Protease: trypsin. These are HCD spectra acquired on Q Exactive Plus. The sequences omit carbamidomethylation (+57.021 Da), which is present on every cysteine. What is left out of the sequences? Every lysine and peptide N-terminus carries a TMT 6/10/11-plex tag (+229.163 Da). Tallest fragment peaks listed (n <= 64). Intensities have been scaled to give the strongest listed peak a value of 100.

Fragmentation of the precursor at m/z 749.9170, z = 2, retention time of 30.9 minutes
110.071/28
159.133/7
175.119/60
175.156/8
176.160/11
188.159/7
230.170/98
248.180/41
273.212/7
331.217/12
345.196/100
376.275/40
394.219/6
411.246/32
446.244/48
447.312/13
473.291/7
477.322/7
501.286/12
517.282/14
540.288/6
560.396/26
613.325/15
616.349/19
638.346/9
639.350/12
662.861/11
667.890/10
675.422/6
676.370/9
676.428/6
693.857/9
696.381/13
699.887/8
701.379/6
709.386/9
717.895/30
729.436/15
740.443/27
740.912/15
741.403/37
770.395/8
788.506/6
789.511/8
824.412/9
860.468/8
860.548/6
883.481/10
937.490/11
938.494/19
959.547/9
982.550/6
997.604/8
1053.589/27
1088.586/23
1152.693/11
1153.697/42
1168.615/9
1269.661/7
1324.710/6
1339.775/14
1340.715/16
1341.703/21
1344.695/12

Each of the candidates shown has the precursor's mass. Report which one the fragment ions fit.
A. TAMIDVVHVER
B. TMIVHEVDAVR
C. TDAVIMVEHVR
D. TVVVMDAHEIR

TDAVIMVEHVR, option C.

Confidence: 99%
Peak assignments:
- y1, 175.119
- y3, 411.246
- y4, 540.288
- y6, 770.395
- y7, 883.481
- y8, 982.550
- y9, 1053.589
- y10, 1168.615
- b1, 331.217
- b2, 446.244
- b3, 517.282
- b4, 616.349
- b5, 729.436
- b6, 860.468
- b7, 959.547
- b8, 1088.586
- b9++, 613.325
- b10, 1324.710
- b10++, 662.861
- y3-NH3, 394.219
- parent-H2O++, 740.912
- parent-NH3++, 741.403
- Imm-H, 110.071
- tag ion, 230.170